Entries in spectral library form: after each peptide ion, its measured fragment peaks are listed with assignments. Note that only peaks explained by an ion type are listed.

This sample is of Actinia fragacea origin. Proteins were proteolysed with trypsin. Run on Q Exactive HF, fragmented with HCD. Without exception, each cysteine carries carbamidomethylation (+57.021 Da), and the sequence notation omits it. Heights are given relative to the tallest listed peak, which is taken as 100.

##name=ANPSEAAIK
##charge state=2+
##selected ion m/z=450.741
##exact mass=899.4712
peak	m/z	Rel. Int.	annotation
1	102.055	29	imm E
2	129.102	100	y1-H2O
3	130.086	38	y1-NH3
4	147.112	77	y1
5	158.092	17	a2
6	169.060	47	b2-NH3
7	186.086	50	b2
8	260.195	12	y2
9	266.160	12	y5²⁺
10	296.121	15	int(PSE-H2O)
11	314.132	11	int(PSE)
12	331.232	8	y3
13	358.200	92	y7²⁺
14	359.154	8	int(SEAA)
15	385.169	15	int(PSEA)
16	402.268	13	y4
17	415.225	7	y8²⁺
18	456.206	43	int(PSEAA)
19	531.310	13	y5
20	569.290	14	int(PSEAAI)
21	600.331	30	y6-H2O
22	618.342	45	y6
23	715.394	97	y7
Estimated confidence: 0.99